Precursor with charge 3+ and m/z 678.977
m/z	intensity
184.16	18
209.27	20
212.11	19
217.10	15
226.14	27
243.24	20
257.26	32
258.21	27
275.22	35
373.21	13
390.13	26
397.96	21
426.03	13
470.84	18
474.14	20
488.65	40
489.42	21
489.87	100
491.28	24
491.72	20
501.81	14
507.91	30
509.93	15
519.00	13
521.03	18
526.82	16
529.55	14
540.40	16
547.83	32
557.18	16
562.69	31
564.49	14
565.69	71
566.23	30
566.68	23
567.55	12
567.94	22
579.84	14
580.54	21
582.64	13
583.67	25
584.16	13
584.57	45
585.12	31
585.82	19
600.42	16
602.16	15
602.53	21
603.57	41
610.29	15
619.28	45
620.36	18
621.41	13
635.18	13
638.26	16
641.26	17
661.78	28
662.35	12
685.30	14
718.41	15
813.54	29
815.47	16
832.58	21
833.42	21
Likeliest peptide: NKGEQQQNEM[Oxidation]NVQTDQK
Est. probability: 0.99
Modified residues: oxidation on M10
Elemental formula: C79H131N27O34S
Monoisotopic mass: 2033.9072 Da
Share of listed intensity explained: 21%
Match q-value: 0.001
From protein: peptidylprolyl isomerase (LOC725976, A0A7M7INY7)
Position in protein: 227-243
Observed mass: 2033.909 Da
Residues whose order the peaks leave open: N1-K2, G3-Q6, Q7-M10, Q16-K17
Fragment annotation:
619.28	y5
275.22	y2
257.26	y2-H2O
226.14	b2-NH3
390.13	y3
491.28	y4
602.53	b10++
832.58	y7
243.24	b2
620.36	y5 iso1
718.41	y6
685.30	b6
373.21	y3-NH3

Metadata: Taxon: Apis mellifera. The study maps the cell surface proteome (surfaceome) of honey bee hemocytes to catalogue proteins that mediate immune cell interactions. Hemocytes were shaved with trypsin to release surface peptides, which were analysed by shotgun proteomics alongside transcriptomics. Experimental condition: material: hemocytes; extract: cell-surface tryptic shaving peptides. Digestion was done with trypsin. Instrument = Orbitrap Exploris 240; fragmentation = HCD. Low-resolution MS/MS; allow 0.5 m/z on fragment masses.